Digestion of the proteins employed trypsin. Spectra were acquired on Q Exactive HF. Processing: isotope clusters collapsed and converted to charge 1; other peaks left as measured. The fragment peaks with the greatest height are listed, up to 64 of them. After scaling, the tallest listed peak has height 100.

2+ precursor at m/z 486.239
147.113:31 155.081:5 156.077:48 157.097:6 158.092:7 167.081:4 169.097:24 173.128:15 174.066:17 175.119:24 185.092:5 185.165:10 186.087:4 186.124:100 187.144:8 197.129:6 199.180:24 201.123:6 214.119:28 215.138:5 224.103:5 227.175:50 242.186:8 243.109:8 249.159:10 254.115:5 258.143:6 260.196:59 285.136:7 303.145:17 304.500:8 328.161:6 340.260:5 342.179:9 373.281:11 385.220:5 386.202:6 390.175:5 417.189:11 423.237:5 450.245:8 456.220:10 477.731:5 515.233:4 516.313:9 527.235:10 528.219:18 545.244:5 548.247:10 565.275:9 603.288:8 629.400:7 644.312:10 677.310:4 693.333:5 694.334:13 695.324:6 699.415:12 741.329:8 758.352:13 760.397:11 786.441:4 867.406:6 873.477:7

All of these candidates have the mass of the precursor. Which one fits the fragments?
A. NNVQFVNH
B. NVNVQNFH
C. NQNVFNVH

It is B, NVNVQNFH. In terms of matched b and y ions, the counts are 5 for A, 8 for B and 4 for C.

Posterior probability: 99%
Peaks accounted for: y1 +H 156.077, y2 +F 303.145, y3 +N 417.189, y4 +Q 545.244, y5 +V 644.312, y6 +N 758.352, b2 +NV 214.119, b3 +N 328.161, y2-H2O 285.136, y4-H2O 527.235, y4-NH3 528.219, y6-NH3 741.329, a2 186.124, p-NH3++ 477.731, NVQ internal 342.179, QNF internal 390.175, NVQN internal 456.220